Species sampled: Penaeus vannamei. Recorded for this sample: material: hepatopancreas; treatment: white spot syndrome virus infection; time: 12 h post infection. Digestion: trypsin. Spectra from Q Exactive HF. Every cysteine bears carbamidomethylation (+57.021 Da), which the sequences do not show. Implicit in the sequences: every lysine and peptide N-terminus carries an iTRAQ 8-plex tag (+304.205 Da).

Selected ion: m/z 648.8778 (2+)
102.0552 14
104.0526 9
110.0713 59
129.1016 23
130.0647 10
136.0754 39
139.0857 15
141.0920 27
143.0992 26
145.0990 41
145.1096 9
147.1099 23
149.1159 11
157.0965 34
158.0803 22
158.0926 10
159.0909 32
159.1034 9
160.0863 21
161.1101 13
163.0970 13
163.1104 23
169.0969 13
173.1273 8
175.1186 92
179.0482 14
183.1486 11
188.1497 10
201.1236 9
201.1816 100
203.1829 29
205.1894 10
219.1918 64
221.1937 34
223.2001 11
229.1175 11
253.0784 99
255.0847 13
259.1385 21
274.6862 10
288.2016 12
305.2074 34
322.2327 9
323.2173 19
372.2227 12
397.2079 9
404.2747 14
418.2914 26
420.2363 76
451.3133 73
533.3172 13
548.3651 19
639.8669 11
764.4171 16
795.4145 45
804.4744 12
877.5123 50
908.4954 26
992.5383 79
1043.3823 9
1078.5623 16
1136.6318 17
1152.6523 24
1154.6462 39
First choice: DLDFLLTR
Match probability: 99%
Other possibilities: nothing close
Chemical formula: C52[13C]7H97N14[15N]O17
Calculated mass: 1295.7392 Da
Intensity explained: 24%
Cleavages seen: 5 of 7
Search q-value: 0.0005
From protein: Putative fatty aldehyde dehydrogenase-like (C7M84_006537, A0A423TET4)
Location: 70-77
Observed mass: 1295.741 Da
Residues the ladder does not order: D3-F4, L6-T7
Fragment ions: y1-NH3 at 158.0926, y1 at 175.1186, y2-NH3 at 259.1385, whole tag at 305.2074, y3-NH3 at 372.2227, b1 at 420.2363, b2 at 533.3172, p-H2O^2+ at 639.8669, y6 at 764.4171, b4 at 795.4145, y7 at 877.5123, b5 at 908.4954